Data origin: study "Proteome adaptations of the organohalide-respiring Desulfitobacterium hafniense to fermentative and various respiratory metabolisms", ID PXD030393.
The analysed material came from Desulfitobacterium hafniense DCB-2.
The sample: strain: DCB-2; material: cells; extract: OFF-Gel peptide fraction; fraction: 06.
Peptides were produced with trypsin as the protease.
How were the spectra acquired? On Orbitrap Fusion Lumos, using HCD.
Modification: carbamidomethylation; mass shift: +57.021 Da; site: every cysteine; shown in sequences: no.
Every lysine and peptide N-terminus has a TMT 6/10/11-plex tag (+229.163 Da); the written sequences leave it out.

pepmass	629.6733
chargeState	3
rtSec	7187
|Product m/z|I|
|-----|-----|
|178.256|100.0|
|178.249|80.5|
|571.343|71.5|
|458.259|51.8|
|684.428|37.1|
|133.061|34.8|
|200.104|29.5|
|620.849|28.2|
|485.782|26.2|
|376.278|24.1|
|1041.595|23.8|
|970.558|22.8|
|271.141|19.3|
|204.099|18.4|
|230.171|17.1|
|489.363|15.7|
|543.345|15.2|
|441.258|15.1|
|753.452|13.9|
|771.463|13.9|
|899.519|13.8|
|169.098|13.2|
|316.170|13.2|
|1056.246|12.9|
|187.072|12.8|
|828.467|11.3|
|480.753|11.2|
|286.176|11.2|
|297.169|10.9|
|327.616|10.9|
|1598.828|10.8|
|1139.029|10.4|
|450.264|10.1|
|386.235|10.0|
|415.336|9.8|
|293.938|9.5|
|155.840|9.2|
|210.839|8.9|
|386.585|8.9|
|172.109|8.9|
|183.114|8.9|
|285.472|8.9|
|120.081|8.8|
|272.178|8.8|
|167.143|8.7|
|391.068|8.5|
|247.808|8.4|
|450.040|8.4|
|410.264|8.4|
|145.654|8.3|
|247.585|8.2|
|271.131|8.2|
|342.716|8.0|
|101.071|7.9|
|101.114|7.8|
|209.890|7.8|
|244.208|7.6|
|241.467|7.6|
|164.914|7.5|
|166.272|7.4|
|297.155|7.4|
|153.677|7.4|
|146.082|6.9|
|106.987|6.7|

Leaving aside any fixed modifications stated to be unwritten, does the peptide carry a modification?
No, there is none to report.

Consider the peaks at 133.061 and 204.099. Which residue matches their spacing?
The spacing of 71.038 matches alanine (A), whose residue mass is 71.037.

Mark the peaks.
101.071  imm Q
133.061  y(1)+
187.072  y(2)-NH3+
204.099  y(2)+
230.171  intact tag
271.141  internal QAA
316.170  internal AML
458.259  b(2)+
543.345  a(3)+
571.343  b(3)+
684.428  b(4)+
753.452  b(5)-H2O+
771.463  b(5)+
899.519  b(6)+
970.558  b(7)+
1041.595  b(8)+

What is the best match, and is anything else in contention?
1. NNILSQAAQAMLAQAN | very strong, 99%

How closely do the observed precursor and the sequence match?
The theoretical value, m/z 629.6700, yields a relative error of +5.2 ppm.